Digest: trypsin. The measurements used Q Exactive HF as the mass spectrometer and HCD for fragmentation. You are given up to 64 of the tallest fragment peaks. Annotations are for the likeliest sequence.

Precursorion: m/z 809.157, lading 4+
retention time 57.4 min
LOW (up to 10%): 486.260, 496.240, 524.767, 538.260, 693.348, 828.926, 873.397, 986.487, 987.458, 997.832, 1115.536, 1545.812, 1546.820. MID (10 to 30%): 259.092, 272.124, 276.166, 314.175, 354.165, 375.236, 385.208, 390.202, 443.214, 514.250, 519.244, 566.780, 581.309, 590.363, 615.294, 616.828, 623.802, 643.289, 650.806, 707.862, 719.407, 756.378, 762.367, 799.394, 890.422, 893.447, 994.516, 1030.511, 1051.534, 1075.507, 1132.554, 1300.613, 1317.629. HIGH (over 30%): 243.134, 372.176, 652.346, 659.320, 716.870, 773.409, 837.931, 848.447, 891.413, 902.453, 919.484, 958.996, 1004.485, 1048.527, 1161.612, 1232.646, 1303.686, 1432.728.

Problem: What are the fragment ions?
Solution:
276.166,y2 +TR
375.236,y3 +V
590.363,y5 +SK
719.407,y6 +E
848.447,y7 +E
919.484,y8 +A
1048.527,y9 +E
524.767,y9 2+
1161.612,y10 +L
581.309,y10 2+
1232.646,y11 +A
616.828,y11 2+
1303.686,y12 +A
652.346,y12 2+
1432.728,y13 +E
716.870,y13 2+
1545.812,y14 +I
773.409,y14 2+
837.931,y15 2+ +E
902.453,y16 2+ +E
958.996,y17 2+ +L
994.516,y18 2+ +A
1051.534,y19 2+ +N
997.832,y26 3+
243.134,b2 +LE
390.202,b3 +F
519.244,b4 +E
762.367,b6 +KD
891.413,b7 +E
1004.485,b8 +L
1132.554,b9 +Q
566.780,b9 2+
623.802,b10 2+ +N
1317.629,b11 +A
659.320,b11 2+
1030.511,y9-H2O
707.862,y13-H2O 2+
828.926,y15-H2O 2+
893.447,y16-H2O 2+
873.397,b7-H2O
986.487,b8-H2O
987.458,b8-NH3
1115.536,b9-NH3
615.294,b10-NH3 2+
1300.613,b11-NH3
650.806,b11-NH3 2+
259.092,EE internal
272.124,EAA internal
354.165,LEE-H2O internal
372.176,LEE internal
385.208,IEAA internal
443.214,ALEE internal
1546.820,y14 iso1

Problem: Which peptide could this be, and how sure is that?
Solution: LEFEKDELQNALEEIEAALEAEESKVTR
Est. probability: 99%

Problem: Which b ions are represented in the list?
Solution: b2, b3, b4, b6, b7, b8, b9, b10 and b11.

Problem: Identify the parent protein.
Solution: Myosin motor domain-containing protein (pdam_00004233, A0A3M6UH47, Pocillopora damicornis), residues 1519 to 1546.

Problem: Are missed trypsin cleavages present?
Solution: No cut occurred after K5 and K25, so the count is 2.